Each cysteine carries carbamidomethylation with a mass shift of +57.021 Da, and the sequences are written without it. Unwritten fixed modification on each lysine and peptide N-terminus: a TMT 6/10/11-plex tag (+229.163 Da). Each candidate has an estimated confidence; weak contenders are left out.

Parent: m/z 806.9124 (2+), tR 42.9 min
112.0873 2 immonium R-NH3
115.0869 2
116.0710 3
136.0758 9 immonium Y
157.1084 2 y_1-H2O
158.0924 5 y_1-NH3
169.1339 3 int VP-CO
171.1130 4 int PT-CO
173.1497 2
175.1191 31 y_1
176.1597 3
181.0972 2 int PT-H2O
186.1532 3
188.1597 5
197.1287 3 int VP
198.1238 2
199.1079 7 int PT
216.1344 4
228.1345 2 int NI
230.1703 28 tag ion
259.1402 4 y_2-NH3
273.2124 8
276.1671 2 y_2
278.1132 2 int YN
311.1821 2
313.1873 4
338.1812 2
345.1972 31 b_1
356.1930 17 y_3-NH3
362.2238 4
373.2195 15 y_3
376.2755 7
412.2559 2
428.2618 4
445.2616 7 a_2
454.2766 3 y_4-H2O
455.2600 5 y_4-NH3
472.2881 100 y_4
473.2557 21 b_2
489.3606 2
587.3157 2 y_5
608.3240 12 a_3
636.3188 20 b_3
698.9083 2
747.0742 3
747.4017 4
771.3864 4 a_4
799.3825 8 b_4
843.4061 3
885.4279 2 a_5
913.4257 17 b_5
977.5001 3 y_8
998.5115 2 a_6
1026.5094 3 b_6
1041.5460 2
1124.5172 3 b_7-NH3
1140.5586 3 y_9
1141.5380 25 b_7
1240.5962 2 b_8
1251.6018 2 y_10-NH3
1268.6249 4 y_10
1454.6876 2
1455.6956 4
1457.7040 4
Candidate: DQYYNIDVPTR
Assignment confidence: 0.99
PTMs: only the fixed ones; Calculated mass: 1611.8096 Da; Error: +0.4 ppm; Taxon: Mus musculus; Measured neutral mass: 1611.810 Da; Residues the ladder does not order: none

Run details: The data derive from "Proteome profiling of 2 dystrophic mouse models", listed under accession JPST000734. The sample originates from Mus musculus. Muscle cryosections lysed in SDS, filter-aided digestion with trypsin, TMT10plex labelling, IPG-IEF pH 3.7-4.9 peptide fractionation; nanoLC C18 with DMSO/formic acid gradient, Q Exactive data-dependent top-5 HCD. Sample conditions: strain: C57BL/6 background; material: tibialis anterior muscle; health: mixed: healthy and Duchenne muscular dystrophy models; time: 16 weeks of age; multiplexed genotypes: wild type, mdx, mdx52 (3 mice each); fraction: IEF fraction 21. The protease used was trypsin. Precursors were fragmented using HCD; instrument: Q Exactive.